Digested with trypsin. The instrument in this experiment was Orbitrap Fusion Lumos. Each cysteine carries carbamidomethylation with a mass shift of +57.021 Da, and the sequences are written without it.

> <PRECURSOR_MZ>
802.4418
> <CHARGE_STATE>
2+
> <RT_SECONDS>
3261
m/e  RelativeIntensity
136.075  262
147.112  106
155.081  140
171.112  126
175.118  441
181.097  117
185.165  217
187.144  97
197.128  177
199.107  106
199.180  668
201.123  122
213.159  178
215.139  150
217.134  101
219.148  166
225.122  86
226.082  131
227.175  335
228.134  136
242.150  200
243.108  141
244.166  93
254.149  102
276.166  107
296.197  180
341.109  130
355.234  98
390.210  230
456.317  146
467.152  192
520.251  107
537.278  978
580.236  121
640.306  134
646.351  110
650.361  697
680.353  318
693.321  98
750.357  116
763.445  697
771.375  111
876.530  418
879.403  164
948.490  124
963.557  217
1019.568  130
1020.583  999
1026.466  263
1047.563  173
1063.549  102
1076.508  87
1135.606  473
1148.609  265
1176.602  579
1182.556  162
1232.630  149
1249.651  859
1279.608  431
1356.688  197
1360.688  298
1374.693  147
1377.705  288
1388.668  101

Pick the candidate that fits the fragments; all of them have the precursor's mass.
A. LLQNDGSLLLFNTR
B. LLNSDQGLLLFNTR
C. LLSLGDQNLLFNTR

Answer: A, LLQNDGSLLLFNTR. Totals of matched b and y ions: 14 for A, 9 for B and 8 for C.

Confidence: 0.99
Fragment assignments: y1 = 175.118; a2 = 199.180; SL internal = 201.123; b2 = 227.175; LQ internal = 242.150; QN internal = 243.108; y2 = 276.166; b3 = 355.234; y3 = 390.210; y4-17 = 520.251; y4 = 537.278; y5 = 650.361; y12-18^2 = 680.353; y6 = 763.445; y7 = 876.530; y8 = 963.557; y9 = 1020.583; y10 = 1135.606; y11-17 = 1232.630; y11 = 1249.651; y12-17 = 1360.688; y12 = 1377.705